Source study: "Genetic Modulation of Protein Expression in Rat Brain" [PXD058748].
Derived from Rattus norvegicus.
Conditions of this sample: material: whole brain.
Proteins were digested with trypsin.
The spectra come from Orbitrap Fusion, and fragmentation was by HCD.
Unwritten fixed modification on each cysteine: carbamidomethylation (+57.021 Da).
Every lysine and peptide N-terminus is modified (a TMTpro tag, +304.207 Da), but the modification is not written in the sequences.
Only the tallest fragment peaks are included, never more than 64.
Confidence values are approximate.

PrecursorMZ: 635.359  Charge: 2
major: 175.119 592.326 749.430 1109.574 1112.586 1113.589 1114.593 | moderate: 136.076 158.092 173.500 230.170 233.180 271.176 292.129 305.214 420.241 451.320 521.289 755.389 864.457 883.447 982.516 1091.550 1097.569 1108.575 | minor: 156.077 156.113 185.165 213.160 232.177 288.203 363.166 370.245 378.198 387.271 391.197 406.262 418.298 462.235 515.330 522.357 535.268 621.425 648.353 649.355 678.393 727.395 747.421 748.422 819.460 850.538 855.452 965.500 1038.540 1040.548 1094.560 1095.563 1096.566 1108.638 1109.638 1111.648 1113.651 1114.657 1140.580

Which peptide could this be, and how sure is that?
{"TDAYQVLR": 0.99}

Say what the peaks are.
Y immonium 136.076; y1-NH3 158.092; y1 175.119; VL-CO internal 185.165; VL internal 213.160; y2-NH3 271.176; y2 288.203; YQ internal 292.129; intact tag 305.214; AYQ internal 363.166; y3-NH3 370.245; y3 387.271; YQV internal 391.197; b1 406.262; AYQV internal 462.235; y4 515.330; b2 521.289; b3 592.326; y5 678.393; a4 727.395; y6 749.430; b4 755.389; a5 855.452; y7 864.457; b5 883.447; b6 982.516

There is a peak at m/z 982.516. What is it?
The signal at m/z 982.516 corresponds to b6, namely the first 6 residues (TDAYQV), charge 1+.

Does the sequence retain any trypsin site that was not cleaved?
None present.

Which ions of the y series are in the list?
y1, y2, y3, y4, y5, y6 and y7.

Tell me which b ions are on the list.
b1, b2, b3, b4, b5 and b6.